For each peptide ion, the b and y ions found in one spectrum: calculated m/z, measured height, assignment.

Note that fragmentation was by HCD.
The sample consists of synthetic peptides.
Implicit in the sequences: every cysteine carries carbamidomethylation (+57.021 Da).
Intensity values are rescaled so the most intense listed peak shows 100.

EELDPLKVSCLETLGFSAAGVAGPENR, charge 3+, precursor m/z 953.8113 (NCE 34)
175.119 12 y1
259.092 22 b2
289.162 18 y2
372.177 6 b3
487.203 13 b4
506.271 2 b9^2
515.257 30 y4
572.279 100 y5
586.287 4 b10^2
642.829 5 b11^2
643.316 82 y6
697.340 8 b6
707.350 9 b12^2
742.384 20 y7
757.874 11 b13^2
799.406 88 y8
814.416 4 b14^2
825.435 7 b7
842.927 11 b15^2
870.443 64 y9
924.504 12 b8
941.480 37 y10
1011.536 9 b9
1028.512 51 y11
1171.566 8 b10
1175.580 17 y12
1232.602 46 y13
1284.650 6 b11
1345.686 7 y14
1413.693 8 b12
1446.734 4 y15
1514.741 5 b13
1627.825 3 b14
1684.846 4 b15

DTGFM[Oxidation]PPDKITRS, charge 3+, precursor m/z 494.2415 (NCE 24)
106.050 1 y1
217.082 17 b2
274.103 1 b3
363.199 1 y3
408.732 1 y7^2
421.172 1 b4
457.259 13 y8^2
476.283 1 y4
530.776 12 y9^2
568.207 1 b5
604.311 13 y10^2
632.821 100 y11^2
683.345 1 y12^2
688.337 1 b12^2
816.457 1 y7
913.510 4 y8

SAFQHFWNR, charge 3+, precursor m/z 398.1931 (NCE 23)
159.076 16 b2
175.119 5 y1
289.162 3 y2
306.145 1 b3
311.658 1 y4^2
380.188 25 y5^2
444.217 7 y6^2
475.241 9 y3
517.751 100 y7^2
553.270 29 y8^2
571.262 1 b5
622.310 13 y4
759.369 17 y5
887.427 1 y6

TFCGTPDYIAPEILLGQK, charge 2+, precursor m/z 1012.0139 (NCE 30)
147.113 4 y1
249.123 11 b2
275.171 3 y2
332.193 12 y3
409.154 11 b3
445.277 13 y4
466.175 5 b4
558.361 13 y5
567.223 7 b5
671.445 7 y6
728.906 8 y13^2
897.540 63 y8
942.366 3 b8
968.578 60 y9
1081.662 20 y10
1244.725 15 y11
1359.752 5 y12
1456.805 100 y13
1614.874 9 y15

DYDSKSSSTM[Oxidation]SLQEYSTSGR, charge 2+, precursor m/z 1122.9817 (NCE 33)
175.119 9 y1
232.140 12 y2
279.098 52 b2
319.172 39 y3
394.124 60 b3
420.220 29 y4
481.157 49 b4
507.252 67 y5
609.251 12 b5
670.315 74 y6
696.284 37 b6
783.316 20 b7
799.358 76 y7
882.907 43 y16^2
926.423 75 y17^2
927.417 100 y8
983.937 24 y18^2
1040.501 32 y9
1065.468 24 y19^2
1127.533 70 y10
1274.568 26 y11
1375.616 31 y12
1462.648 22 y13
1549.680 34 y14
1636.712 37 y15

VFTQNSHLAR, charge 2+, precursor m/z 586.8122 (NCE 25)
175.119 16 y1
246.156 14 y2
247.144 27 b2
359.240 6 y3
413.220 6 y7^2
463.744 100 y8^2
464.238 20 b8^2
496.299 10 y4
537.278 52 y9^2
583.331 13 y5
697.374 30 y6
814.384 3 b7
825.433 24 y7
926.480 65 y8
927.468 20 b8
998.505 5 b9
1073.549 4 y9

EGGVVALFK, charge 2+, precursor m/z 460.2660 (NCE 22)
147.113 9 y1
187.071 2 b2
244.093 2 b3
289.189 4 y5^2
294.181 23 y2
338.723 3 y6^2
343.161 3 b4
367.234 3 y7^2
395.745 2 y8^2
407.265 19 y3
478.302 82 y4
513.267 1 b6
577.371 100 y5
626.351 1 b7
676.439 3 y6
733.461 9 y7
773.419 1 b8
790.482 4 y8

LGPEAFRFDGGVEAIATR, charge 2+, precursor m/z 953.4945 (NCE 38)
171.113 2 b2
175.119 63 y1
268.166 6 b3
276.167 10 y2
347.204 14 y3
397.208 9 b4
460.288 7 y4
468.245 7 b5
531.325 47 y5
574.280 5 b11^2
615.314 5 b6
623.814 6 b12^2
646.341 5 y12^2
660.367 7 y6
688.336 13 b13^2
719.875 5 y13^2
723.854 8 b14^2
755.394 38 y14^2
759.436 2 y7
771.415 12 b7
816.457 7 y8
868.442 6 y16^2
873.479 100 y9
896.952 5 y17^2
988.506 26 y10
1033.510 65 b9
1090.532 2 b10
1135.574 40 y11
1147.553 14 b11
1246.621 7 b12
1375.664 21 b13
1446.701 16 b14
1559.785 2 b15

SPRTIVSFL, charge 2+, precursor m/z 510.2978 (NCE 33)
132.102 47 y1
185.092 1 b2
221.624 1 b4^2
278.166 2 b5^2
279.170 43 y2
327.700 3 b6^2
341.193 5 b3
366.202 3 y3
371.216 6 b7^2
442.241 7 b4
444.751 1 b8^2
465.271 1 y4
555.325 32 b5
654.393 59 b6
679.403 1 y6
741.425 100 b7
835.504 1 y7
888.494 42 b8

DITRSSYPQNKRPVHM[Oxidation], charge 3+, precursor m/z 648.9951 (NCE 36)
166.053 92 y1
229.118 11 b2
303.112 32 y2
392.218 5 y6^2
449.240 6 y7^2
460.727 2 b8^2
486.267 5 b4
499.233 10 y4
524.757 2 b9^2
561.795 30 y9^2
573.299 6 b5
643.327 100 y10^2
655.334 13 y5
660.331 24 b6
723.876 31 b12^2
730.359 6 y12^2
772.402 4 b13^2
783.429 9 y6
821.937 49 b14^2
823.394 76 b7
858.934 5 y14^2
890.466 80 b15^2
897.472 15 y7
1025.531 3 y8
1048.506 6 b9
1122.584 4 y9
1162.549 3 b10

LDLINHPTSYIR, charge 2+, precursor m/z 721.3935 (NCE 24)
175.119 14 y1
229.118 13 b2
288.203 4 y2
342.202 39 b3
437.233 9 y7^2
451.266 3 y3
455.286 10 b4
494.254 27 y8^2
538.298 4 y4
550.796 18 y9^2
569.329 9 b5
577.796 1 b10^2
607.338 83 y10^2
639.346 4 y5
664.852 12 y11^2
706.388 44 b6
736.399 100 y6
803.441 1 b7
873.458 27 y7
904.489 1 b8
987.501 30 y8
991.521 1 b9
1100.585 5 y9
1213.669 1 y10
1267.668 4 b11